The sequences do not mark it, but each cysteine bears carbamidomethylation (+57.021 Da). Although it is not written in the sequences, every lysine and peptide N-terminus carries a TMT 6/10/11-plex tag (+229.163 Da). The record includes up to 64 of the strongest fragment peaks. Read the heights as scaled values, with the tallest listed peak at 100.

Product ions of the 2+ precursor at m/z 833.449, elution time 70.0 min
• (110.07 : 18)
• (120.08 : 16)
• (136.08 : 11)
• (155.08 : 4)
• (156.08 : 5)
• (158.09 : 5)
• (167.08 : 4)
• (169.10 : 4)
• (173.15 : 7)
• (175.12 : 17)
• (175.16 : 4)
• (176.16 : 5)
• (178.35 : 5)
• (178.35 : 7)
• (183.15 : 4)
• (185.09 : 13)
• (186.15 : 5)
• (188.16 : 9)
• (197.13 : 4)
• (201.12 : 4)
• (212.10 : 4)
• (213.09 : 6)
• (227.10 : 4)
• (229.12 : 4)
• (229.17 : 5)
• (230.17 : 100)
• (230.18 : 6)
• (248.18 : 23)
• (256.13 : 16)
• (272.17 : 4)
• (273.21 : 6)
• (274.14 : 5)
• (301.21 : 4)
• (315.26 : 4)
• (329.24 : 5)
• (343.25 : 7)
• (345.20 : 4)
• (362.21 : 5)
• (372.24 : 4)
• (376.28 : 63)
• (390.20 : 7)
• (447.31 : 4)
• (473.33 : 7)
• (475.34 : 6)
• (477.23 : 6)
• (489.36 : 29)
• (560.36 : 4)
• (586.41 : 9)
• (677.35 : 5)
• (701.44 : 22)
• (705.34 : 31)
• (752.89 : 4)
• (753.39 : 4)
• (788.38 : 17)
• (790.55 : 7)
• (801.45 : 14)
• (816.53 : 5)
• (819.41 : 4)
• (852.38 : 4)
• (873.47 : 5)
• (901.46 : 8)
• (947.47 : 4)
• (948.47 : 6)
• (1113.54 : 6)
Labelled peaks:
y(1)	376.28
y(2)	489.36
y(4)	701.44
b(1)	390.20
b(2)	477.23
b(4)	705.34
b(5)	852.38
b(5)-CH4SO	788.38
b(6)-CH4SO	901.46
b(8)-CH4SO	1113.54
a(1)	362.21
a(4)	677.35
prec-CH4SO(2+)	801.45
tag ion	230.17
Proposed peptides:
1) CSLDM[Oxidation]IPDLK 99%
Mods: oxidation on M5
Monoisotopic mass: 1664.8883 Da
Share of listed intensity explained: 49%
Bonds covered: 7 of 9
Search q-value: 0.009
From protein: Myoferlin (Myof, Q69ZN7)
Position in protein: 1906-1915
Observed mass: 1664.883 Da
Order not shown by the fragments: L3-D4, P7-D8

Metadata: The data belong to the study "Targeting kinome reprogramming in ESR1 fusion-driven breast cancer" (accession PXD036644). Species listed for the study: Homo sapiens and Mus musculus. Digest: trypsin. Peptides were fragmented with HCD and the spectra were recorded on LTQ Orbitrap.